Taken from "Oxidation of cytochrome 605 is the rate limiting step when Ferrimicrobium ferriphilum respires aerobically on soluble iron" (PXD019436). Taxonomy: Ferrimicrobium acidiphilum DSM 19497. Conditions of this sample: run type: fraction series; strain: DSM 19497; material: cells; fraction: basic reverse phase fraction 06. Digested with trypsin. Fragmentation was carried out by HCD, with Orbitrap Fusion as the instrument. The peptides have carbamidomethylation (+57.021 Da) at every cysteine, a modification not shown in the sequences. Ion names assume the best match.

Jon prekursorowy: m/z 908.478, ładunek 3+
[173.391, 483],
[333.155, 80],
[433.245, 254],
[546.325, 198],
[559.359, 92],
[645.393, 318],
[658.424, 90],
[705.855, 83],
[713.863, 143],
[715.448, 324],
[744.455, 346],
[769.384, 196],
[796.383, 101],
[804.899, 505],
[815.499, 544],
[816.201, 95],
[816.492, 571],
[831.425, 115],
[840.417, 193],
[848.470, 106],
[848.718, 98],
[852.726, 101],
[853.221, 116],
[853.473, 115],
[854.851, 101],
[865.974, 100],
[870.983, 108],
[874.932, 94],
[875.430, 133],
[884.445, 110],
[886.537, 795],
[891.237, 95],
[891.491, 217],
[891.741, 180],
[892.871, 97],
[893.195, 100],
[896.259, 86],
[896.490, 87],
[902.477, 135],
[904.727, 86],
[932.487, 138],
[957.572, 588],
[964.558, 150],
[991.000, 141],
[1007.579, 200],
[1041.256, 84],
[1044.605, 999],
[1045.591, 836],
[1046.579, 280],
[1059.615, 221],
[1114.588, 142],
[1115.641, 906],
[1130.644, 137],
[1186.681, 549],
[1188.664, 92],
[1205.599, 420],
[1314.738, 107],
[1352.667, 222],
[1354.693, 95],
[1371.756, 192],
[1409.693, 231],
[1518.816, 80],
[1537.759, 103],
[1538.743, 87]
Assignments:
m/z 333.155: FGQ internal
m/z 433.245: y5
m/z 546.325: y6
m/z 645.393: y7
m/z 744.455: y8
m/z 769.384: b13 2+
m/z 796.383: b14-NH3 2+
m/z 804.899: b14 2+
m/z 815.499: y9
m/z 831.425: b7
m/z 840.417: b15 2+
m/z 874.932: b16-H2O 2+
m/z 875.430: b16-NH3 2+
m/z 886.537: y10
m/z 896.490: y19 2+
m/z 902.477: parent-H2O 3+
m/z 932.487: b8
m/z 957.572: y11
m/z 1044.605: y12
m/z 1115.641: y13
m/z 1186.681: y14
m/z 1205.599: b10
m/z 1314.738: y15
m/z 1352.667: b11
m/z 1371.756: y16
m/z 1409.693: b12
m/z 1518.816: y17
m/z 1537.759: b13
Suggested sequence: YIRPDVSTLCFGQAASAAAVVLSAGAK, probability 99%
Explained intensity: 58%; Cleavages seen: 15 of 26; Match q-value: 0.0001; From protein: ATP-dependent Clp protease proteolytic subunit (clpP, A0A0D8FXX7); Location: 87-113